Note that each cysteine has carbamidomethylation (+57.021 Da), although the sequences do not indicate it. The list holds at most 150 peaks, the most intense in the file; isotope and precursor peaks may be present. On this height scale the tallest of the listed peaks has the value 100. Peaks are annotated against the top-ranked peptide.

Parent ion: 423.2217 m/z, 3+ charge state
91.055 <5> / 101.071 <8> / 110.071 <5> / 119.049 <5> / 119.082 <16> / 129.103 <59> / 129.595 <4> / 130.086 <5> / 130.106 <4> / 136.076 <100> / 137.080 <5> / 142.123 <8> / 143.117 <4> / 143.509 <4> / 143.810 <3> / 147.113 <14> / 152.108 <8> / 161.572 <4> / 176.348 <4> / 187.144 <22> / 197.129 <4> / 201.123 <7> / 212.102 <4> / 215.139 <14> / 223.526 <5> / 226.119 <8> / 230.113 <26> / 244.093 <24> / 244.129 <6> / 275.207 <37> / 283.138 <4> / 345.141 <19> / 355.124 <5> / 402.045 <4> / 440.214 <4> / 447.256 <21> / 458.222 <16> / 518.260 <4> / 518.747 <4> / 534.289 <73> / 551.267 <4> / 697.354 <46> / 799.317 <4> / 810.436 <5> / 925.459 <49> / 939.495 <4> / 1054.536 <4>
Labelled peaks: 101.07: immonium Q | 129.10: y1-H2O | 129.60: y2-NH3^2 | 130.09: y1-NH3 | 130.11: y1-H2O iso1 | 136.08: immonium Y | 137.08: immonium Y iso1 | 147.11: y1 | 187.14: a2 | 197.13: b2-H2O | 212.10: int(TQ-H2O) | 215.14: b2 | 230.11: int(TQ) | 244.09: int(QD) | 244.13: int(DK) | 275.21: y2 | 345.14: int(TQD) | 440.21: b4-H2O | 447.26: y4 | 458.22: b4 | 518.26: y9-H2O^2 | 518.75: y9-NH3^2 | 534.29: y5 | 697.35: y6 | 810.44: y7 | 925.46: y8
Proposed peptide: LTQDLYSGDKK
Confidence: almost certain, 99%
Monoisotopic mass: 1266.6456 Da
Precursor error: -1.8 ppm
Bond coverage: 8 of 10
Neutral mass: 1266.643 Da
Order not fixed by the main ion series: L1-T2, G8-D9

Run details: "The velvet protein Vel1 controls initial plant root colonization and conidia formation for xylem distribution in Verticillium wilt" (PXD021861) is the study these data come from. Source organism: Verticillium dahliae JR2. Conditions of this sample: strain: JR2; material: mycelium; medium: potato dextrose medium; time: 72 h growth; extract: GFP-Trap affinity pull-down. Proteins were proteolysed with trypsin. The measurements were made on Q Exactive HF. Fragments with a clear isotope pattern were recalculated as singly charged ions.